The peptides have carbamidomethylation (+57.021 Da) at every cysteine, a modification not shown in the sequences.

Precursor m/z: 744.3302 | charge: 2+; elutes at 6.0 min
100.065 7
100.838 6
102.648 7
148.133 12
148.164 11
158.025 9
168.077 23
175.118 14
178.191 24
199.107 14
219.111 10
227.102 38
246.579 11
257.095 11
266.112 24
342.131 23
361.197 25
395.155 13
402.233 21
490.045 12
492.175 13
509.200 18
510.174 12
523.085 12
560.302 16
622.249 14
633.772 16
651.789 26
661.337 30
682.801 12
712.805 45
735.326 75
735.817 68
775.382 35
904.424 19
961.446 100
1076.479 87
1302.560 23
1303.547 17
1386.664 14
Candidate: QGPEDGENTAQWR
Est. probability: 0.99
PTMs: none | Molecular formula: C61H90N20O24 | Monoisotopic mass: 1486.6437 Da | Backbone bonds with an ion: 8 of 12 | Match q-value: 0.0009 | Measured neutral mass: 1486.646 Da | Order taken from the database: Q1-G2, P3-E4, T9-Q11
Annotated peaks:
| m/z | ion |
|---|---|
| 168.077 | b2-H2O |
| 175.118 | y1 |
| 199.107 | int. PE-CO |
| 227.102 | int. PE |
| 266.112 | b3-NH3 |
| 342.131 | int. PED |
| 361.197 | y2 |
| 395.155 | b4-NH3 |
| 509.200 | b5-H2O |
| 510.174 | b5-NH3 |
| 651.789 | y11²⁺ |
| 661.337 | y5 |
| 735.326 | precursor-H2O²⁺ |
| 735.817 | precursor-NH3²⁺ |
| 775.382 | y6 |
| 904.424 | y7 |
| 961.446 | y8 |
| 1076.479 | y9 |
| 1302.560 | y11 |

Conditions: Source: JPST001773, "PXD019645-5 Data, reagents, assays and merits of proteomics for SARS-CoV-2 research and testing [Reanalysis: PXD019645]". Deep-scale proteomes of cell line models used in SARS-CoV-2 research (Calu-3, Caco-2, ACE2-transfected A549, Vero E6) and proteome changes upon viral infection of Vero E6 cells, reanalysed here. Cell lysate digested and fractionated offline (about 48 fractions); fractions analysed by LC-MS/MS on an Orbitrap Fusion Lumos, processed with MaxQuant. Cleavage enzyme: trypsin. Which instrument? Orbitrap Fusion Lumos.